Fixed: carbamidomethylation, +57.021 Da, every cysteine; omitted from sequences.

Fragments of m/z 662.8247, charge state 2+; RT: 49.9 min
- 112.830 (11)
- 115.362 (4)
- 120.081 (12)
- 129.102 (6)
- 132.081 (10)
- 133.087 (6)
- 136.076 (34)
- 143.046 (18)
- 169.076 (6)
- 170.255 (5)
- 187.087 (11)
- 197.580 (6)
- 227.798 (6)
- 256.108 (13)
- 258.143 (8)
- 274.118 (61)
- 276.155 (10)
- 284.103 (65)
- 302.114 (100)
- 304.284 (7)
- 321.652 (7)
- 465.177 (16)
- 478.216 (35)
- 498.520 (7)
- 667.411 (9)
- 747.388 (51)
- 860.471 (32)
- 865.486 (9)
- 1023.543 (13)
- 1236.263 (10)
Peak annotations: y2 = 276.155, y4 = 478.216, y7 = 747.388, y8 = 860.471, y9 = 1023.543, b2 = 302.114, b3 = 465.177, y1-18 = 129.102, y2-18 = 258.143, b2-18 = 284.103, a2 = 274.118, immonium Y = 136.076
Top hit: DWYIGLVSDEK
Probability correct: 99%
Modified residues: none
Chemical formula: C61H89N13O20
Precursor mass error: +0.1 ppm
Matched intensity: 73%
Cleavages seen: 5 of 10
Organism: Homo sapiens
Measured neutral mass: 1323.635 Da
Residues the ladder does not order: D1-W2, G5-V7, S8-D9, E10-K11

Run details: Species of origin: Homo sapiens. The peptides come from proteins digested with trypsin. Tandem mass spectra were obtained by HCD.